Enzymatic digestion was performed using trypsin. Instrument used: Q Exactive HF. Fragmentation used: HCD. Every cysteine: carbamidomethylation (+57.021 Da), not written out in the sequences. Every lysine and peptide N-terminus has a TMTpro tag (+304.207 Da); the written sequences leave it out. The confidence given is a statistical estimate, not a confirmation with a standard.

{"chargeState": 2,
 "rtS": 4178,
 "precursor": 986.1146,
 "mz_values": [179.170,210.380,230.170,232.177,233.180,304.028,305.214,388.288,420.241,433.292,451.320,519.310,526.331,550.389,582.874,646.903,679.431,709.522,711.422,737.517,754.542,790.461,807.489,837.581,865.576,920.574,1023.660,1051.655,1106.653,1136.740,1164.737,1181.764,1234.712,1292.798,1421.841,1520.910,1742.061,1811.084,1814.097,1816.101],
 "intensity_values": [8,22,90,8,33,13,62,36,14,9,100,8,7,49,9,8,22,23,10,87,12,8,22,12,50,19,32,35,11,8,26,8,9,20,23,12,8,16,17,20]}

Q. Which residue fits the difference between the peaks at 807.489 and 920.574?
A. The gap is 113.085, which matches leucine or isoleucine (L/I), residue mass 113.084.

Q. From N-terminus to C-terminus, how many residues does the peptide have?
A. 8 residues.

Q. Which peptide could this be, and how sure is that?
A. KQWLQEVK - very strong, 99%

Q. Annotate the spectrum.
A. 305.214: cleaved tag, 451.320: y1, 550.389: y2, 582.874: b4++, 646.903: b5++, 679.431: y3, 709.522: a1, 711.422: b6++, 737.517: b1, 790.461: y4-NH3, 807.489: y4, 837.581: a2, 865.576: b2, 920.574: y5, 1023.660: a3, 1051.655: b3, 1106.653: y6, 1136.740: a4, 1164.737: b4, 1234.712: y7, 1292.798: b5, 1421.841: b6, 1520.910: b7

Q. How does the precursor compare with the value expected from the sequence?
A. Expected m/z 986.1140; deviation +0.6 ppm.